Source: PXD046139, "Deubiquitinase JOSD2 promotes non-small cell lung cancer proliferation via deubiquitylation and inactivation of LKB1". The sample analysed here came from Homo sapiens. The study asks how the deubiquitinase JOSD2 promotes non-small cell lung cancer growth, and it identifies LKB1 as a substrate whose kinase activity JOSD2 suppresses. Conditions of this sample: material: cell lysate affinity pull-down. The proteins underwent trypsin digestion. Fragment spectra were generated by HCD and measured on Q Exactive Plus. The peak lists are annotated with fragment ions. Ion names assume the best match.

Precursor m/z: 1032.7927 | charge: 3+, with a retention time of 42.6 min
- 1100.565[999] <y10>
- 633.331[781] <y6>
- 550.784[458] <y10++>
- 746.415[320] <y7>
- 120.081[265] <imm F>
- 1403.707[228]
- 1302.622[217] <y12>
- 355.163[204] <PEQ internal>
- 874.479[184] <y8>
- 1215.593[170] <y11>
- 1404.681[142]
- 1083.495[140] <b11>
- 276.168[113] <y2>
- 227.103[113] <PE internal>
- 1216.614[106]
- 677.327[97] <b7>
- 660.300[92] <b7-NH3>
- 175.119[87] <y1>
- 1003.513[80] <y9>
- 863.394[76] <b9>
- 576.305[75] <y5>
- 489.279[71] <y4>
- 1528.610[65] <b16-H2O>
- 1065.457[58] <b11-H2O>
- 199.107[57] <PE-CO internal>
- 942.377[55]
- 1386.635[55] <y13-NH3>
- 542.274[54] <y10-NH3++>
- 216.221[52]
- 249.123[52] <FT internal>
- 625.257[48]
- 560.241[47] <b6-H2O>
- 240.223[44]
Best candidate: FASGNTVADGYSSSDSFTSDPEQIGSNVTR (90%)
Elemental formula: C129H194N36O53
Calculated mass: 3095.3592 Da
Cleavages seen: 14 of 29
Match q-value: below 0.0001
Protein match: RalBP1-associated Eps domain-containing protein 1 (REPS1, Q96D71)
Position in protein: 503-532
Organism: Homo sapiens
Stretches of unproven order: F1-V7, A8-D9, G10-Y11, S12-T18, N27-V28